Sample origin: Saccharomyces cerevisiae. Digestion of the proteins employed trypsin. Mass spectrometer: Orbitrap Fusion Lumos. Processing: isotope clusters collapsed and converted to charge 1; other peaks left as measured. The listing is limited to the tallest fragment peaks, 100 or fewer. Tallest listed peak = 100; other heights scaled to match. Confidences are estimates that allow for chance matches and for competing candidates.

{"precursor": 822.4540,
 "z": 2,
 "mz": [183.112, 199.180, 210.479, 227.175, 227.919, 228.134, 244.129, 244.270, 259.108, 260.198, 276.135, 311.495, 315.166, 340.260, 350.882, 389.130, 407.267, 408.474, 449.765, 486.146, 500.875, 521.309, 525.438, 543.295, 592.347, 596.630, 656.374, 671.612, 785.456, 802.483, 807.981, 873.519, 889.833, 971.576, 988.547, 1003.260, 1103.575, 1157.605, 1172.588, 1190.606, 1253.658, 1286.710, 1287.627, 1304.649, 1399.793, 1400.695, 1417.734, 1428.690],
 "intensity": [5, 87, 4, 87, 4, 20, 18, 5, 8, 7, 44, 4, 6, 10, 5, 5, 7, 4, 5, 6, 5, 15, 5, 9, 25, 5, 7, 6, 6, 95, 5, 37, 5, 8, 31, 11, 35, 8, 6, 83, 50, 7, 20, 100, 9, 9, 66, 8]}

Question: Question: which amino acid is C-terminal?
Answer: Lysine [K].

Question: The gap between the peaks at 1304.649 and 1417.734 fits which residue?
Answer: Observed difference: 113.085. Matching residue: leucine or isoleucine (L/I). Residue mass: 113.084.

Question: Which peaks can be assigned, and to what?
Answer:
a2	199.180
b2	227.175
int(IN)	228.134
y2	260.198
int(INS)	315.166
b3	340.260
int(SDDA)	389.130
y3	407.267
y4	521.309
int(PIANF)	543.295
y5	592.347
int(PIANFL)	656.374
y7-NH3	785.456
y7	802.483
y8	873.519
y9	988.547
y10	1103.575
y11-H2O	1172.588
y11	1190.606
y12-NH3	1287.627
y12	1304.649
y13-NH3	1400.695
y13	1417.734

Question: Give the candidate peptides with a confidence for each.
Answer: IIINSDDAPIANFLK, secure

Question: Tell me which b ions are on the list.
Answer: b2 and b3.

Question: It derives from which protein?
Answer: General negative regulator of transcription subunit 1 (CDC39, P25655), residues 446 to 460.